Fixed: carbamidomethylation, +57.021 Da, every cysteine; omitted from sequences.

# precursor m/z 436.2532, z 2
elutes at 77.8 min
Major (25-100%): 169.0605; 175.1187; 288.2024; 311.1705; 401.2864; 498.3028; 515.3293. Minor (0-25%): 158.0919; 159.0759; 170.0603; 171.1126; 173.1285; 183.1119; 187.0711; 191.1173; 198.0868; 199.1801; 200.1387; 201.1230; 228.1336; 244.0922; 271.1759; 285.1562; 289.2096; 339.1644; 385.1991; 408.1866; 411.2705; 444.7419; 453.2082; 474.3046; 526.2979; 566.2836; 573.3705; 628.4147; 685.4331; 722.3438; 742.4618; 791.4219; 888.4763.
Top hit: EGGLNLLR (99%)
Mods: none
Matched intensity: 70%
Matched peaks: 158.0919: y1-NH3, 159.0759: a2, 169.0605: b2-H2O, 171.1126: GL internal, 175.1187: y1, 187.0711: b2, 200.1387: LN-CO internal, 228.1336: LN internal, 244.0922: b3, 271.1759: y2-NH3, 285.1562: GLN internal, 288.2024: y2, 339.1644: b4-H2O, 401.2864: y3, 453.2082: b5-H2O, 498.3028: y4-NH3, 515.3293: y4, 628.4147: y5, 685.4331: y6, 742.4618: y7

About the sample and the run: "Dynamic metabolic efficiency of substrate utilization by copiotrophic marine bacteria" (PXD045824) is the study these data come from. Organisms in this study: Alteromonas macleodii and Ruegeria pomeroyi DSS-3. Digested with trypsin. Mass spectrometer used: Orbitrap Fusion.